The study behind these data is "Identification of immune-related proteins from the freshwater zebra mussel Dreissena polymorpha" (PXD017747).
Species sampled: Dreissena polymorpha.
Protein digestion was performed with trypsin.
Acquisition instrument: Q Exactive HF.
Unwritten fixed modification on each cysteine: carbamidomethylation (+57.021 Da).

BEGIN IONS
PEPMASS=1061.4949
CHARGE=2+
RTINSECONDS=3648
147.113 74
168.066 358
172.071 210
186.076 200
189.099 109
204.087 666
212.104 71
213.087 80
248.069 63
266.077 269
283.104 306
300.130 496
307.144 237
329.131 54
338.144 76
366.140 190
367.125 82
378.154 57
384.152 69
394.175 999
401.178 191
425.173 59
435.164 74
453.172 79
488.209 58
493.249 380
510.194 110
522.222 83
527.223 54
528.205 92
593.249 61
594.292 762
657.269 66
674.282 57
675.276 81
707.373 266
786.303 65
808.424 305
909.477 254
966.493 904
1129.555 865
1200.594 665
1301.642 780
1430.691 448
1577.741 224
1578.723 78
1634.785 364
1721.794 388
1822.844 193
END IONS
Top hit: NGQTSGFETAYGTTLTVSCK
Match confidence: 0.99
Mods: only the fixed ones
Elemental formula: C89H140N24O34S
Calculated mass: 2120.9684 Da
Cleavages seen: 18 of 19
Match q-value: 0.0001
Source protein: Sushi, von Willebrand factor type A, EGF and pentraxin domain-containing protein 1 (DPMN_082738, A0A9D3Y9T2)
Neutral mass: 2120.975 Da
Order not fixed by the main ion series: N1-G2
Ion assignments:
mz,ion
394.175,y3+
966.493,y9+
1129.555,y10+
1301.642,y12+
594.292,y5+
1200.594,y11+
300.130,b3+
1430.691,y13+
1721.794,y16+
493.249,y4+
1634.785,y15+
283.104,b3-NH3+
808.424,y7+
707.373,y6+
909.477,y8+
307.144,y2+
1577.741,y14+
172.071,b2+
1822.844,y17+
401.178,b4+
528.205,b6-NH3+
675.276,b7-NH3+
147.113,y1+
384.152,b4-NH3+
248.069,internal SC
488.209,b5+
674.282,b7-H2O+
527.223,b6-H2O+